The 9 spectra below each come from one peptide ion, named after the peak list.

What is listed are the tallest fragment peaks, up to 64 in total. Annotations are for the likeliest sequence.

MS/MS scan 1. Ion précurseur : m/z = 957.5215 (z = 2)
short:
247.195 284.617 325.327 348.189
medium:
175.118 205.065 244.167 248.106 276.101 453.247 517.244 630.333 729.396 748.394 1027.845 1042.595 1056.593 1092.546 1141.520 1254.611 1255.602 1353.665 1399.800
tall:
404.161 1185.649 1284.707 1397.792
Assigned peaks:
y2 +PK: 244.167
y11: 1056.593
y12 +E: 1185.649
y13 +V: 1284.707
y14 +L: 1397.792
b2 +M(+15.99)G: 205.065
b3 +A: 276.101
b4 +Q: 404.161
b5 +I: 517.244
b6 +L: 630.333
b7 +V: 729.396
b5-CH4SO: 453.247
a3: 248.106
Peptide: M(+15.99)GAQILVEGNTAIVTGVPK
Posterior probability: 90%

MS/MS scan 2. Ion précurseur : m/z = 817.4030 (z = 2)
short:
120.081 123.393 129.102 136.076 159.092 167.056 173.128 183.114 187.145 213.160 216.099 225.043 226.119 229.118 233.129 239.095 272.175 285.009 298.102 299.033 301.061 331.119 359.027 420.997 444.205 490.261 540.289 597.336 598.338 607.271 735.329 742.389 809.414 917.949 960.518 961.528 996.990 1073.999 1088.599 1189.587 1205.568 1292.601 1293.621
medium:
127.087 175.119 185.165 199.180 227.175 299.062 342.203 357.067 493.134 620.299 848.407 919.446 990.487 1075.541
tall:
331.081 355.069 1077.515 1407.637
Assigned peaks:
y1 +R: 175.119
y4 +C(+57.02)WV: 620.299
y5 +D: 735.329
y6 +L: 848.407
y7 +A: 919.446
y8 +A: 990.487
y9 +S: 1077.515
y10 +Q: 1205.568
y11 +S: 1292.601
y12 +D: 1407.637
b2 +LI: 227.175
b3 +D: 342.203
a2: 199.180
imm. W: 159.092
Peptide: LIDSQSAALDC(+57.02)WVR
Posterior probability: 99%

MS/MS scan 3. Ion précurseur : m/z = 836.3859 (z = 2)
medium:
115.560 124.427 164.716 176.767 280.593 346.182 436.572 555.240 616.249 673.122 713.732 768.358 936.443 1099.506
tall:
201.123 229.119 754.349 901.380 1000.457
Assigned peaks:
y3 +NGR: 346.182
y7: 754.349
y8 +M(+15.99): 901.380
y9 +V: 1000.457
y10 +V: 1099.506
b2 +DL: 229.119
b6-H2O: 555.240
a2: 201.123
Peptide: DLADGTVVM(+15.99)SSAYNGR
Posterior probability: 90%

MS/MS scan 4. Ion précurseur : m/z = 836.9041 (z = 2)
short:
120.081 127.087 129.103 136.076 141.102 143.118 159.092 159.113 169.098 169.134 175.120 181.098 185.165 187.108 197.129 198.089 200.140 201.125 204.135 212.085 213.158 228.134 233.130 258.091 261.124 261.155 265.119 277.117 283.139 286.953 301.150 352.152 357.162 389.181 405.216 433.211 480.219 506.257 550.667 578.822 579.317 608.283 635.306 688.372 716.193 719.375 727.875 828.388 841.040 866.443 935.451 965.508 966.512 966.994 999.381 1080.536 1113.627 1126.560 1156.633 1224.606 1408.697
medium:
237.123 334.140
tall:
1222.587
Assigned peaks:
y1 +R: 175.120
y6: 719.375
y7 +F: 866.443
y8 +V: 965.508
y10 +PC(+57.02): 1222.587
y12 +SV: 1408.697
b2 +TY: 265.119
b3 +S: 352.152
b3-H2O: 334.140
b4-H2O: 433.211
a2: 237.123
prec-NH3 2+: 828.388
SV-CO internal: 159.113
SV-H2O internal: 169.098
VP-CO internal: 169.134
SV internal: 187.108
VP internal: 197.129
PC(+57.02) internal: 258.091
VPC(+57.02) internal: 357.162
imm. F: 120.081
imm. Y: 136.076
Peptide: TYSVPC(+57.02)VFSSEQLR
Posterior probability: 99%

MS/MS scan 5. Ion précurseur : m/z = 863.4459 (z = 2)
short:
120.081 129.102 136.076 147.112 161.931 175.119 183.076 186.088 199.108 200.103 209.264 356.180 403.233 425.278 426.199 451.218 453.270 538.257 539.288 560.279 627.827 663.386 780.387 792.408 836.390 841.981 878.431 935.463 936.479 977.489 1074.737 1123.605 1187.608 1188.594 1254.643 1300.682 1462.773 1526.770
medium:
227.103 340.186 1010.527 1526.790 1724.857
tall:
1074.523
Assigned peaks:
y1 +R: 175.119
y9: 1074.523
y10 +L: 1187.608
y11 +L: 1300.682
y13 +PE: 1526.790
b2 +AQ: 200.103
b4 +PE: 426.199
b5 +L: 539.288
y9-CH4SO: 1010.527
y10-CH4SO: 1123.605
b2-NH3: 183.076
PEL internal: 340.186
PELL internal: 453.270
Peptide: AQPELLPNAM(+15.99)EELVR
Posterior probability: 90%

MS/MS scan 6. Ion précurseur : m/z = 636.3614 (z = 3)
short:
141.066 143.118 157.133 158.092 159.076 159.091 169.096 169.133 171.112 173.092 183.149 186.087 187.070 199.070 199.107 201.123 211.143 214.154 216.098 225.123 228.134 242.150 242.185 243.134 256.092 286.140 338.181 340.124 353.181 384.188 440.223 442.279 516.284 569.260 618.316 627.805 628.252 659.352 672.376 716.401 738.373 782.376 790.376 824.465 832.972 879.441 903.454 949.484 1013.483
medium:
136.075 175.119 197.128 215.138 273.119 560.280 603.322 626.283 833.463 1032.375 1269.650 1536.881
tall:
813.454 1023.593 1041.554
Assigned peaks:
y1 +R: 175.119
y5: 516.284
y6 +S: 603.322
y7 +L: 716.401
y8 +P: 813.454
y10 +PL: 1023.593
y15: 1536.881
y16 2+ +Q: 832.972
b2 +EL: 243.134
y1-NH3: 158.092
y16-NH3 2+: 824.465
b2-H2O: 225.123
b3-H2O: 353.181
b6-NH3: 626.283
b7-H2O: 738.373
a2: 215.138
PL-CO internal: 183.149
GQ internal: 186.087
LS internal: 201.123
PL internal: 211.143
LQ-CO internal: 214.154
QS internal: 216.098
LQ internal: 242.150
LK internal: 242.185
QSG internal: 273.119
Peptide: ELQSGQLKPLPLSQGGVR
Posterior probability: 90%

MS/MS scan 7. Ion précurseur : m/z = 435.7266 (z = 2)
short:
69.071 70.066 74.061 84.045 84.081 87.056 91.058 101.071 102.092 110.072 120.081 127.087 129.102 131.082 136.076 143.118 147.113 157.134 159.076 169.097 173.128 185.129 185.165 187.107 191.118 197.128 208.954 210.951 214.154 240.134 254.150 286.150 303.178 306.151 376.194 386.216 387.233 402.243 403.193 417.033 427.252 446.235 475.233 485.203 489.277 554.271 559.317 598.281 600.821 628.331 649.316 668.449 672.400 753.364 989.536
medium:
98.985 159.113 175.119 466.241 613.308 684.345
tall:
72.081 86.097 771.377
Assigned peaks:
y1 +R: 175.119
y2 +Q: 303.178
y3 +Y: 466.241
y4 +F: 613.308
y5 +A: 684.345
y6 +S: 771.377
b2 +VS: 187.107
y2-NH3: 286.150
y6-H2O: 753.364
b2-H2O: 169.097
b3-H2O: 240.134
a2: 159.113
SA-CO internal: 131.082
SA internal: 159.076
imm. V: 72.081
imm. Q-NH3: 84.045
imm. Q: 101.071
imm. F: 120.081
imm. Y: 136.076
Peptide: VSAFYQR
Posterior probability: 99%

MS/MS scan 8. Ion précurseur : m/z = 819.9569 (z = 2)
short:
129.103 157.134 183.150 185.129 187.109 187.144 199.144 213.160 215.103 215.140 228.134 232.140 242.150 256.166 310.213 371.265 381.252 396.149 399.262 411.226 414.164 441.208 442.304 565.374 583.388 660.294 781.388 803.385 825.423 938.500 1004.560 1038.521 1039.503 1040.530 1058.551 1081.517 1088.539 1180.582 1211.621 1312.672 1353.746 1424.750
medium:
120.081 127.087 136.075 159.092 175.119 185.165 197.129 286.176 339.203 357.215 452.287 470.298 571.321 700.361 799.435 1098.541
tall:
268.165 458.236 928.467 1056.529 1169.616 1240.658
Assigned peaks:
y1 +R: 175.119
y2 +G: 232.140
y4 +PE: 458.236
y5 +L: 571.321
y6 +E: 700.361
y7 +V: 799.435
y8 +E: 928.467
y9 +Q: 1056.529
y10 +L: 1169.616
y11 +A: 1240.658
y12 +L: 1353.746
y13 +A: 1424.750
b2 +LT: 215.140
b3 +A: 286.176
b4 +L: 399.262
b5 +A: 470.298
b6 +L: 583.388
y4-NH3: 441.208
y9-H2O: 1038.521
y9-NH3: 1039.503
b2-H2O: 197.129
b3-H2O: 268.165
b4-H2O: 381.252
b5-H2O: 452.287
b6-H2O: 565.374
a2: 187.144
a4: 371.265
a5: 442.304
AL-CO internal: 157.134
AL internal: 185.129
LQ internal: 242.150
ALA internal: 256.166
TALA internal: 357.215
Peptide: LTALALQEVELPEGR
Posterior probability: 99%

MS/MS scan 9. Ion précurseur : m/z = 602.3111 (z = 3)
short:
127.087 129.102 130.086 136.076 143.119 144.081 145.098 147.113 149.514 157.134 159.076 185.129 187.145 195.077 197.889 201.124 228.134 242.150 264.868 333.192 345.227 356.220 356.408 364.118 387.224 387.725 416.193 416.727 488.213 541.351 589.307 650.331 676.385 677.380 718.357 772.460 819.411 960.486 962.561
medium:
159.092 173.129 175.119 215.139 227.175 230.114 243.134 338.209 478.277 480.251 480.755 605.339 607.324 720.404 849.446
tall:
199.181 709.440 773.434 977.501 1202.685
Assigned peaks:
y1 +R: 175.119
y3 +GL: 345.227
y5 +LM(+15.99): 605.339
y6 +A: 676.385
y7 +P: 773.434
y7 2+: 387.224
b2 +EL: 243.134
b3 +I: 356.220
y5-CH4SO: 541.351
y7-CH4SO: 709.440
b3-H2O: 338.209
a2: 215.139
SEM(+15.99) internal: 364.118
Peptide: ELIIAESEM(+15.99)PALM(+15.99)GLR
Posterior probability: 90%

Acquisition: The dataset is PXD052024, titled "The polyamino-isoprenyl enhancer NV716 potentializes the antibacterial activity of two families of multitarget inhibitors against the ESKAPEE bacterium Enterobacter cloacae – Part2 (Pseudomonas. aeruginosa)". The sample under study is from Pseudomonas aeruginosa BWHPSA046. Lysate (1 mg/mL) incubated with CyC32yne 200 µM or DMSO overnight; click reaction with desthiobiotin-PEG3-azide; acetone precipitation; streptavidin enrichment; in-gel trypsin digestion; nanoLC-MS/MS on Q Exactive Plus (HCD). The enzyme used for digestion was trypsin. Spectra were acquired on Q Exactive Plus. Charge deconvolution was applied to those fragments whose charge was readable.